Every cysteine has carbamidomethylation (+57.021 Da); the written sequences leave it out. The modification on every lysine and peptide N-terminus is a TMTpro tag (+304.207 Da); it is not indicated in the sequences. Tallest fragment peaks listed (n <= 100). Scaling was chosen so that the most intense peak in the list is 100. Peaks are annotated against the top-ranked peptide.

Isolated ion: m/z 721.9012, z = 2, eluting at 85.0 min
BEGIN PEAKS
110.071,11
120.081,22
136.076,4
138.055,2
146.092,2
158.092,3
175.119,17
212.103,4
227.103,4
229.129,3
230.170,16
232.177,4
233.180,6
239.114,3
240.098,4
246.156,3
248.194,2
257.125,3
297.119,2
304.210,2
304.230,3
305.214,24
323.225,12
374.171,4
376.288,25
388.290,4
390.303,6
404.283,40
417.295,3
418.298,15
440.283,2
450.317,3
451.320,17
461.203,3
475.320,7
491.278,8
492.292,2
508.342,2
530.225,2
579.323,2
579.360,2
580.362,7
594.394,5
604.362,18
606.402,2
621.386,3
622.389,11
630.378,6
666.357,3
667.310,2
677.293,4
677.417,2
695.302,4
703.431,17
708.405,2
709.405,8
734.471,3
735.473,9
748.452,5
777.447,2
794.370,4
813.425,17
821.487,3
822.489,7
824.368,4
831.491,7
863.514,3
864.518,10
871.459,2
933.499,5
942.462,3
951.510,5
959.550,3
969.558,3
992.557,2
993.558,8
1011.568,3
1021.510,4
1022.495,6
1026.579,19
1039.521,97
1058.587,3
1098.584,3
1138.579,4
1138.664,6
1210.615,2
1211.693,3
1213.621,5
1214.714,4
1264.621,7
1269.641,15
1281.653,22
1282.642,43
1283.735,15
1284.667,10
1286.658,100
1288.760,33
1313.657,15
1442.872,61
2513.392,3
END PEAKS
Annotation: 175.12 = y1 +R; 246.16 = y2 +A; 492.29 = y4 +FV; 579.32 = y5 +S; 666.36 = y6 +S; 813.43 = y7 +F; 942.46 = y8 +E; 1039.52 = y9 +P; 404.28 = b1 +V; 630.38 = b3 +PE; 777.45 = b4 +F; 951.51 = b6 +SS; 1098.58 = b7 +F; 158.09 = y1-NH3; 229.13 = y2-NH3; 1021.51 = y9-H2O; 1022.50 = y9-NH3; 933.50 = b6-H2O; 376.29 = a1; 374.17 = internal PEF; 461.20 = internal PEFS; 695.30 = internal PEFSSF; 120.08 = F immonium; 305.21 = intact tag
Ranked matches:
1) VPEFSSFVAR (prob. 0.99)
Calculated mass: 1441.7890 Da
Error: -0.8 ppm
Explained intensity: 31%
Cleavages seen: 9 of 9
From protein: Aspartate--tRNA ligase, mitochondrial (Dars2, Q3KRD0)
Residues: 40-49
Species: Rattus norvegicus
Residues the ladder does not order: none
Probable second peptide in the scan: LGFLEEK [z=2] - 451.32 = y1; 475.32 = b2; 580.36 = y2; 622.39 = b3; 709.41 = y3; 735.47 = b4; 822.49 = y4; 864.52 = b5; 969.56 = y5; 993.56 = b6; 1026.58 = y6

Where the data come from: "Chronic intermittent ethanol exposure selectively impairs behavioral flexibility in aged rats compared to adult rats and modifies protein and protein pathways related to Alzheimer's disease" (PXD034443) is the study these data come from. Taxonomy: Rattus norvegicus. Enzymatic digestion was performed using trypsin. The spectra were recorded on Q Exactive HF.